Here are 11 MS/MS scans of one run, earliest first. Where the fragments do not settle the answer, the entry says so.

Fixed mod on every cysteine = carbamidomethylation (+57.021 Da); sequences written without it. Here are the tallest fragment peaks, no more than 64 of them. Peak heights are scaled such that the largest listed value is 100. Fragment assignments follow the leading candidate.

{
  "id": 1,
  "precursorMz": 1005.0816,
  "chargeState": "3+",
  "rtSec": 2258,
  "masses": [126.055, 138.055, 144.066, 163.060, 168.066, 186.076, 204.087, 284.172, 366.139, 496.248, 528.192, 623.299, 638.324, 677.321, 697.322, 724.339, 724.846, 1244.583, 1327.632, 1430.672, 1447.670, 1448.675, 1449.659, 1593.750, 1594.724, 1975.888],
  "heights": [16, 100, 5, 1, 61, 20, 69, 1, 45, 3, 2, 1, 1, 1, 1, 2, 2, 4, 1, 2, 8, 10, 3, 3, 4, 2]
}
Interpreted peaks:
ion	m/z
y2	284.172
y4	496.248
y6	638.324
HexNAc fragment	138.055
HexNAc fragment	144.066
HexNAc-2H2O	168.066
HexNAc-H2O	186.076
HexNAc	204.087
HexHexNAc	366.139
Hex2HexNAc	528.192
Y1++	724.339
Y0	1244.583
Y1	1447.670
Y1+Fuc	1593.750
Y1++ iso1	724.846
Y1 iso1	1448.675
Rank 1: N(+1768.64)LSYEAAPDHK
Estimated confidence: probable
Monoisotopic mass: 3012.2228 Da
Precursor mass error: +0.0 ppm
Order not fixed by the main ion series: N1-E5, P8-D9, H10-K11

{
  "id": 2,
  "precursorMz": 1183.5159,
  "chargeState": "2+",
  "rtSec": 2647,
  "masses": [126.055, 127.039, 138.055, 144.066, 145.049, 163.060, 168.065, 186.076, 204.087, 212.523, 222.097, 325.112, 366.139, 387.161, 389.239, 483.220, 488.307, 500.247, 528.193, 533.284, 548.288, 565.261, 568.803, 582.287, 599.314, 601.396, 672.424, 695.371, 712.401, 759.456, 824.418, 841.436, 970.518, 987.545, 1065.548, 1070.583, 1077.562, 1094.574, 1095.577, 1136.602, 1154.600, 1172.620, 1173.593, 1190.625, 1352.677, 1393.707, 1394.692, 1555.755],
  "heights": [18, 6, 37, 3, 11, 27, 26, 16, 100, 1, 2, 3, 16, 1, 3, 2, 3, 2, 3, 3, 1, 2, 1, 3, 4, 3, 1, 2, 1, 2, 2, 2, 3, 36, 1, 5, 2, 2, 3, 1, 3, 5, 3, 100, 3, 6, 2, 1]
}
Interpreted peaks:
ion	m/z
y3	389.239
y4	488.307
y5	601.396
y6	672.424
y7	759.456
b4	387.161
b5	500.247
b6	599.314
b7	712.401
b8	841.436
b5-NH3	483.220
b6-NH3	582.287
b7-NH3	695.371
b8-NH3	824.418
HexNAc fragment	138.055
HexNAc fragment	144.066
HexNAc-2H2O	168.065
HexNAc-H2O	186.076
HexNAc	204.087
HexHexNAc	366.139
Hex2HexNAc	528.193
Y0	987.545
Y1	1190.625
Y2	1393.707
Y3	1555.755
Rank 1: N(+1378.48)NSALVLEK
Estimated confidence: probable
Monoisotopic mass: 2365.0153 Da
Precursor mass error: +0.8 ppm
Order not fixed by the main ion series: none

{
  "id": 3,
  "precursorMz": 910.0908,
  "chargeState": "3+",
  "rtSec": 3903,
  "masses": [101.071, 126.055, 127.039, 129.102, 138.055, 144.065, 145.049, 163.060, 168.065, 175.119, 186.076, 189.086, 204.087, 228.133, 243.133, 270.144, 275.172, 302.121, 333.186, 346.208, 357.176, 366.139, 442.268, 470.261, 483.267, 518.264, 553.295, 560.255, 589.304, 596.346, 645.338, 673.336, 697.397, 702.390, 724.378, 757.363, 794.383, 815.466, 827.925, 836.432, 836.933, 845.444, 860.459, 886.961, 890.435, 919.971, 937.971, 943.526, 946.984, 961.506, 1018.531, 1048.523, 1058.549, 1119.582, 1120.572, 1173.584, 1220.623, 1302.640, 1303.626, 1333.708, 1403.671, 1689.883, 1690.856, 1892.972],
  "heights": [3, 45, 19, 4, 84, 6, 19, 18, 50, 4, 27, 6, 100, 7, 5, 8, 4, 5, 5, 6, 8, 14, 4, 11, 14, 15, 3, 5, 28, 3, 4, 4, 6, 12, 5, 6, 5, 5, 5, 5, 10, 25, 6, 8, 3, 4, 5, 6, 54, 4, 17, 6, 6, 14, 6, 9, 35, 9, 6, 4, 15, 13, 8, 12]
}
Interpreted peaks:
ion	m/z
y2	275.172
y3	346.208
y4	483.267
y5	596.346
y6	697.397
y7	860.459
y8	961.506
y9	1018.531
y10	1119.582
y11	1220.623
y12	1333.708
y13++	724.378
b2	243.133
b3	357.176
b4	470.261
y1-H2O	129.102
b5-H2O	553.295
a4	442.268
HexNAc fragment	138.055
HexNAc fragment	144.065
HexNAc-2H2O	168.065
HexNAc-H2O	186.076
HexNAc	204.087
HexHexNAc	366.139
Y0++	845.444
Y1++	946.984
Y2++	1048.523
Y0	1689.883
Y1	1892.972
internal NI	228.133
imm(Q)	101.071
Rank 1: LENITTGTYTIHAQK plus an N-glycan near 1038 Da; its composition is open
Estimated confidence: probable

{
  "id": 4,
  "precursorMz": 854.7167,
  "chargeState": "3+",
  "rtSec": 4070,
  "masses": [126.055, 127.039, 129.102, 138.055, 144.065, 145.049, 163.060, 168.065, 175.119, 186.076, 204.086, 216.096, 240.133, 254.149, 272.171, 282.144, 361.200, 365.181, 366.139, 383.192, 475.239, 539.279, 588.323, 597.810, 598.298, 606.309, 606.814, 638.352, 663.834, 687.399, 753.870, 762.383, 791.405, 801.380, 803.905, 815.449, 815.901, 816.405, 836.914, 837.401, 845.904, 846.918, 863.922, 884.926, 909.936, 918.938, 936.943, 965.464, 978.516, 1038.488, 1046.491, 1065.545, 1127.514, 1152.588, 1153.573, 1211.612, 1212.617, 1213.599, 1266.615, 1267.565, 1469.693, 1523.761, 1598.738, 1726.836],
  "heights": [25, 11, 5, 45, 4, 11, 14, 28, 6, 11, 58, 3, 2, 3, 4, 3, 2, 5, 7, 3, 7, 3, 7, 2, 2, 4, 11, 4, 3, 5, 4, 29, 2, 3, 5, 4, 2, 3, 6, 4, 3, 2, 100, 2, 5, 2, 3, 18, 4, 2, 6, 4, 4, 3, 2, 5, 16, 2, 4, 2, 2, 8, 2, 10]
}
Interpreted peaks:
ion	m/z
y1	175.119
y2	361.200
y3	475.239
y4	588.323
y5	687.399
y6	815.449
y7	978.516
y8	1065.545
y9	1152.588
y10	1266.615
b2-H2O	240.133
HexNAc fragment	138.055
HexNAc fragment	144.065
HexNAc-2H2O	168.065
HexNAc-H2O	186.076
HexNAc	204.086
HexHexNAc	366.139
Y0++	762.383
Y1++	863.922
Y1+Fuc++	936.943
Y2++	965.464
Y2+Fuc++	1038.488
Y3++	1046.491
Y4++	1127.514
Y0	1523.761
Y1	1726.836
Rank 1: KEN(+1038.38)SSYQVINWR
Estimated confidence: probable
Monoisotopic mass: 2561.1280 Da
Precursor mass error: +0.1 ppm
Order not fixed by the main ion series: K1-E2

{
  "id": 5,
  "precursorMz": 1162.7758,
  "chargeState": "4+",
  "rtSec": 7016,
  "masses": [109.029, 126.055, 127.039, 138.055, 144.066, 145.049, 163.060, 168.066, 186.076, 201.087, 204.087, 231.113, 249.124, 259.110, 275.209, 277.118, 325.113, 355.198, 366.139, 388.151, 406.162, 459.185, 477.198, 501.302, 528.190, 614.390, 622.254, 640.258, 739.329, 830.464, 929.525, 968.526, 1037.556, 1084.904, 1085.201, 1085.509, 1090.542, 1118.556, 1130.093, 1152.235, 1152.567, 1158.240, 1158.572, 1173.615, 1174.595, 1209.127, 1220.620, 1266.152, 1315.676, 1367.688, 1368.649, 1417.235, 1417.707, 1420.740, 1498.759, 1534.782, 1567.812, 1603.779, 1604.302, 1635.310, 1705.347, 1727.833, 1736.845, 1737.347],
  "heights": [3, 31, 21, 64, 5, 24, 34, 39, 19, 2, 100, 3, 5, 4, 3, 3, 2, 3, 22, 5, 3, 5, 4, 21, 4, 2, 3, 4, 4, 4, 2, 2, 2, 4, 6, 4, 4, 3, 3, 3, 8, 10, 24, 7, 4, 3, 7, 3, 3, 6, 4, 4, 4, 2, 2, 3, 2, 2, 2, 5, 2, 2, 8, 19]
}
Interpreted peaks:
ion	m/z
y2	275.209
y4	501.302
y5	614.390
y7	830.464
y8	929.525
y11	1220.620
y13	1420.740
y14	1567.812
y18++	968.526
y21++	1130.093
y22++	1173.615
y23++	1209.127
y24++	1266.152
y25++	1315.676
b2	277.118
b3	406.162
b4	477.198
b5	640.258
b6	739.329
b2-H2O	259.110
b3-H2O	388.151
b4-H2O	459.185
b5-H2O	622.254
a2	249.124
HexNAc fragment	138.055
HexNAc fragment	144.066
HexNAc-2H2O	168.066
HexNAc-H2O	186.076
HexNAc	204.087
HexHexNAc	366.139
Hex2HexNAc	528.190
Y0+++	1090.542
Y1+++	1158.240
Y0++	1635.310
Y1++	1736.845
internal EA	201.087
internal PEK	355.198
Y1+++ iso1	1158.572
Y1++ iso1	1737.347
Rank 1: EFEAYVN(+1378.48)ASGEHGIVVFSLGSM(+15.99)VSEIPEKK
Estimated confidence: probable
Monoisotopic mass: 4647.0719 Da
Precursor mass error: +0.5 ppm
Order not fixed by the main ion series: E1-F2, G10-H12, G13-V16, S18-L19, G20-M22, S24-E25, P27-E28

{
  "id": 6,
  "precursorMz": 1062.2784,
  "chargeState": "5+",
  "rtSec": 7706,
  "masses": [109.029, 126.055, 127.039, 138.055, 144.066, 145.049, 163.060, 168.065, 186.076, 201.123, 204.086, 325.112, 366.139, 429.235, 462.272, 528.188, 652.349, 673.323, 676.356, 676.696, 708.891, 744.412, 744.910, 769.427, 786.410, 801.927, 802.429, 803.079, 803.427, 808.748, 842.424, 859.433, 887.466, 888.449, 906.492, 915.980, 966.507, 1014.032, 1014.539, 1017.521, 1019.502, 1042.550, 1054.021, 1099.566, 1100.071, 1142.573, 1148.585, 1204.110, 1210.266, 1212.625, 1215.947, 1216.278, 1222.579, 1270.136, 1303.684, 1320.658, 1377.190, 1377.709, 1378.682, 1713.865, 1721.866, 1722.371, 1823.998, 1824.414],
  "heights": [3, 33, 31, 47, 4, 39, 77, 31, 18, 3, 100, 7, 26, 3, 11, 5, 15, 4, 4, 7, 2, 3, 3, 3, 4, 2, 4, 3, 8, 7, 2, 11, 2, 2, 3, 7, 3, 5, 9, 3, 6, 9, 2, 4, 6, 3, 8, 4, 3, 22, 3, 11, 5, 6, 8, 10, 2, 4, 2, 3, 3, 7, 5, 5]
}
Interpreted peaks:
ion	m/z
y4	462.272
y7	769.427
y8	906.492
y12	1303.684
y12++	652.349
y13++	708.891
y14++	744.412
y15++	801.927
y16++	859.433
y17++	915.980
y19++	1014.032
y19+++	676.356
y20++	1042.550
y21++	1099.566
y23++	1212.625
y23+++	808.748
y24++	1270.136
y25++	1320.658
y26++	1377.190
b2	201.123
b4	429.235
b7	803.427
b9	1019.502
y23-NH3++	1204.110
b6-NH3	673.323
b7-NH3	786.410
b8-NH3	887.466
HexNAc fragment	138.055
HexNAc fragment	144.066
HexNAc-2H2O	168.065
HexNAc-H2O	186.076
HexNAc	204.086
HexHexNAc	366.139
Hex2HexNAc	528.188
Y1+++	1215.947
Y0++	1721.866
y19+++ iso1	676.696
y14++ iso1	744.910
y15++ iso1	802.429
y19++ iso1	1014.539
y21++ iso1	1100.071
Y1+++ iso1	1216.278
Y0++ iso1	1722.371
Rank 1: VTLDFN(+1864.63)LTDPENGPVLDDALPNSVHGHIPFAK
Estimated confidence: probable
Monoisotopic mass: 5306.3546 Da
Precursor mass error: +0.2 ppm
Order not fixed by the main ion series: V1-T2, L3-D4, F5-N6, P10-E11, P14-V15, P21-V24, G26-I28, P29-K32

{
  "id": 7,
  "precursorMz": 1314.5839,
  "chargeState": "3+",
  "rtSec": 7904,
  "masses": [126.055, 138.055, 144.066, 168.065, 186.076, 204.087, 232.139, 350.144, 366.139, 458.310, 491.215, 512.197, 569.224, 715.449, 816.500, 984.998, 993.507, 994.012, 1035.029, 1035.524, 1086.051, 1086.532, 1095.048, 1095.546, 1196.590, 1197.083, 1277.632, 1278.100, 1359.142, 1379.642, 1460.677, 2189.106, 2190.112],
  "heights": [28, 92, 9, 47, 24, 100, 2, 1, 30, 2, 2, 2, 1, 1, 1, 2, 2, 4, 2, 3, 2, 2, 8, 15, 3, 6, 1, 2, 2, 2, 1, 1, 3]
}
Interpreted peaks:
ion	m/z
y2	232.139
y4	458.310
y7	715.449
y8	816.500
b4	491.215
HexNAc fragment	138.055
HexNAc fragment	144.066
HexNAc-2H2O	168.065
HexNAc-H2O	186.076
HexNAc	204.087
HexHexNAc	366.139
HexHexNAcFuc	512.197
Y0++	993.507
Y1++	1095.048
Y2++	1196.590
Y1	2189.106
Y0++ iso1	994.012
Y1++ iso1	1095.546
Y2++ iso1	1197.083
Rank 1: DFVEIWENHTSGILLGR, glycosylated (about 1956 Da of glycan, composition uncertain)
Estimated confidence: probable

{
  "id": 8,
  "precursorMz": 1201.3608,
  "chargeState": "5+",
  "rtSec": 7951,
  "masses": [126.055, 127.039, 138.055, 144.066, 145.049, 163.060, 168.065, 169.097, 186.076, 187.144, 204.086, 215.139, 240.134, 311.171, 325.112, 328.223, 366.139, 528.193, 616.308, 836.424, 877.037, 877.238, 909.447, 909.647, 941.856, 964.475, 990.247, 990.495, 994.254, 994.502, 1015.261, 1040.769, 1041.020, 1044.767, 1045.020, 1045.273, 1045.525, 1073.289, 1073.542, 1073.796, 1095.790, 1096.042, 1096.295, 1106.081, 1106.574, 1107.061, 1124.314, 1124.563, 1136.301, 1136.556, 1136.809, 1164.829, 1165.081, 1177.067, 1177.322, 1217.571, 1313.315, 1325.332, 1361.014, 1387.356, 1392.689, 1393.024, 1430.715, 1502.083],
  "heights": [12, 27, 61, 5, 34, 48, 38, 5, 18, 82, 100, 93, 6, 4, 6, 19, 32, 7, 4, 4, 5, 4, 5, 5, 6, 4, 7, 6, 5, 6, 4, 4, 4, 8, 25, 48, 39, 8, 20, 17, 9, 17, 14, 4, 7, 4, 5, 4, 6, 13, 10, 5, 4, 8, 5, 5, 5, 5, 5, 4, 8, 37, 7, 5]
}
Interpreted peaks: none made
Rank 1: none found

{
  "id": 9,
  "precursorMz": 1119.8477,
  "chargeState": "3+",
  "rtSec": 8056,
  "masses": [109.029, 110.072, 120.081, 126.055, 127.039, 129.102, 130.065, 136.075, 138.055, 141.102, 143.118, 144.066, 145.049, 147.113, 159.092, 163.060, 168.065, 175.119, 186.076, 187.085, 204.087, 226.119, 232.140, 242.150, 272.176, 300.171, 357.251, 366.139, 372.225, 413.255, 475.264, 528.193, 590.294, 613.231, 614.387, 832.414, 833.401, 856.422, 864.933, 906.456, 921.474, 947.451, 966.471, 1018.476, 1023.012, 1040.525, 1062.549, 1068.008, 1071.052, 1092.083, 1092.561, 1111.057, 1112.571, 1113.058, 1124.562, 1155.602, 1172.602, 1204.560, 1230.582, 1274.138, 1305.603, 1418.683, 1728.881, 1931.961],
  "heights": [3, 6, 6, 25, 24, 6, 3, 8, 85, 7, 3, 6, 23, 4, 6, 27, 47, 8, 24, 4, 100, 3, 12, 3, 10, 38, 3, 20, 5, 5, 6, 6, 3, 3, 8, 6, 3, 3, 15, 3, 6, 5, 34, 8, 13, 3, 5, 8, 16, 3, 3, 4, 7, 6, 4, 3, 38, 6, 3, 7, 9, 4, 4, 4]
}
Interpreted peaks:
ion	m/z
y1	175.119
y2	232.140
y4	475.264
y5	590.294
y7	832.414
y8	947.451
y9	1018.476
y10	1204.560
y11	1305.603
y12	1418.683
y15	1728.881
y15++	864.933
y16++	921.474
b2	300.171
b3	413.255
y15-NH3++	856.422
a2	272.176
HexNAc fragment	138.055
HexNAc fragment	144.066
HexNAc-2H2O	168.065
HexNAc-H2O	186.076
HexNAc	204.087
HexHexNAc	366.139
Hex2HexNAc	528.193
Y0++	1071.052
Y1++	1172.602
Y2++	1274.138
imm(W)	159.092
Rank 1: LWLPVN(+1216.42)LTWADLEDKDGR
Estimated confidence: probable
Monoisotopic mass: 3356.5182 Da
Precursor mass error: +0.9 ppm
Order not fixed by the main ion series: L1-W2, P4-N6, L12-E13, K15-D16

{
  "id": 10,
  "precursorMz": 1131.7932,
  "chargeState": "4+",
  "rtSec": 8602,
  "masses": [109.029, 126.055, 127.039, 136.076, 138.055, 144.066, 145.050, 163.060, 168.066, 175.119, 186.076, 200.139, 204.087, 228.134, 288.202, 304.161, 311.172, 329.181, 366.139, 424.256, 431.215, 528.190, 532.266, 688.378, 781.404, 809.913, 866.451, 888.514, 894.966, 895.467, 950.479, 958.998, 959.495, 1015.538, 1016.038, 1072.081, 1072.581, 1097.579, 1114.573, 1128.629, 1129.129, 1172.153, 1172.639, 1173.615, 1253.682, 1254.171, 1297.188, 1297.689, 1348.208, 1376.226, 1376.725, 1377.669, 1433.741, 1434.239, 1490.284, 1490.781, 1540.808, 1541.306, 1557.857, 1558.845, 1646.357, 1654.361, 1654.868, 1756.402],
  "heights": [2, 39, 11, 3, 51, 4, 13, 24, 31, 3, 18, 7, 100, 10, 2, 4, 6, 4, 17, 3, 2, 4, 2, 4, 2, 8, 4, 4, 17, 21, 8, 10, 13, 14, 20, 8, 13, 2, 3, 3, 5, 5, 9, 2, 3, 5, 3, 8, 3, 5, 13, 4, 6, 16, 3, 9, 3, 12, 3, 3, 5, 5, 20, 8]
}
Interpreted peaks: none made
Rank 1: no reliable match

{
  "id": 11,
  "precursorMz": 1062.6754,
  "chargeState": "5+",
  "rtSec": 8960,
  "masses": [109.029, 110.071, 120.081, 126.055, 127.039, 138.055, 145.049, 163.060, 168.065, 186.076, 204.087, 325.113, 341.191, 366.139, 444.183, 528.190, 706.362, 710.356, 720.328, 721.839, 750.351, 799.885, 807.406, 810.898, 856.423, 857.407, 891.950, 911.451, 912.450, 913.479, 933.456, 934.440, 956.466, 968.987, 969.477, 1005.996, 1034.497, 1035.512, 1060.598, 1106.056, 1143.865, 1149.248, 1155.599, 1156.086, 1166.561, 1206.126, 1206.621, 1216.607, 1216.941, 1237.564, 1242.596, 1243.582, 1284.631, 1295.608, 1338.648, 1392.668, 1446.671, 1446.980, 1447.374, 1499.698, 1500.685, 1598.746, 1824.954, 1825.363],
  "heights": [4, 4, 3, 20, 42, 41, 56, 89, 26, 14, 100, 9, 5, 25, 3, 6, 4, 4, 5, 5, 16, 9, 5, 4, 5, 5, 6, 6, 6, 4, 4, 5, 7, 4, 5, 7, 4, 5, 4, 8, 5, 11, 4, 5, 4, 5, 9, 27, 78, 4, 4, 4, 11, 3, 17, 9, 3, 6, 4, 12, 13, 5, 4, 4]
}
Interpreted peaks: none made
Rank 1: no peptide assigned

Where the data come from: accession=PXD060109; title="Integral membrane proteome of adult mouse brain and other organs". The sample is from Mus musculus. Experimental condition: genotype: wild type; material: kidney; extract: integral membrane fraction (carbonate-extracted); time: adult. Protein digestion was performed with trypsin.